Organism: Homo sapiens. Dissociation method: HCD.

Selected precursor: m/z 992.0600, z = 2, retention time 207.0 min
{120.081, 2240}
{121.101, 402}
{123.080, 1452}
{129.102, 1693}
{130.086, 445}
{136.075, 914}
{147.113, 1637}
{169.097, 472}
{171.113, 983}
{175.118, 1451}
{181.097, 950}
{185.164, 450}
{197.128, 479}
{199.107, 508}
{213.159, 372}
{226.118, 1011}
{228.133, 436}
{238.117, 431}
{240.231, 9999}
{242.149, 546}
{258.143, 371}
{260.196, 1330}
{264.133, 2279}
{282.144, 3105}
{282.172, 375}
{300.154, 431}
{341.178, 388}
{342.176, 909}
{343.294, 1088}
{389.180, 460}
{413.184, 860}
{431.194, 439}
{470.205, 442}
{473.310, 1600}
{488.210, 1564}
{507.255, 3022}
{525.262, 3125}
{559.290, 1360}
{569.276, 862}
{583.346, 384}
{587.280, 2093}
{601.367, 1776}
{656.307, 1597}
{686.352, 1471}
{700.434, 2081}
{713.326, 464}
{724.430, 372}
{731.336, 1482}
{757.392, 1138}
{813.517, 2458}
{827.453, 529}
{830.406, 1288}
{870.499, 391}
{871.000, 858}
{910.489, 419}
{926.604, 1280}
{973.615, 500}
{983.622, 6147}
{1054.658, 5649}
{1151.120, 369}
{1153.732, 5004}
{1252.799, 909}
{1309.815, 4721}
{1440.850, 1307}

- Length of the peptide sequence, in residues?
  The peptide is 19 residues long.

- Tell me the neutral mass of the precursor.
  1982.105 Da, from (m/z − 1.00728) × 2.

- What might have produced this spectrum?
  [Carbamyl]-SLPTTMGVVAGILVQNVLK
Posterior probability: 0.90
Other contenders: n/a

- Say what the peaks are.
  129.10 [y1-H2O]; 130.09 [y1-NH3]; 147.11 [y1]; 171.11 [VA internal]; 181.10 [PT-H2O internal]; 185.16 [LV-CO internal]; 199.11 [PT internal]; 213.16 [LV internal]; 226.12 [b2-H2O]; 228.13 [VQ internal]; 242.15 [AGI internal]; 260.20 [y2]; 282.14 [PTT-H2O internal]; 300.15 [PTT internal]; 341.18 [b3]; 342.18 [VQN internal]; 431.19 [PTTM internal]; 473.31 [y4]; 525.26 [b5-H2O]; 587.28 [PTTMGV internal]; 601.37 [y5]; 656.31 [b6-H2O]; 700.43 [y6]; 713.33 [b7-H2O]; 731.34 [b7]; 813.52 [y7]; 830.41 [b8]; 870.50 [y17++]; 926.60 [y8]; 983.62 [y9]; 1054.66 [y10]; 1153.73 [y11]; 1252.80 [y12]; 1309.82 [y13]; 1440.85 [y14]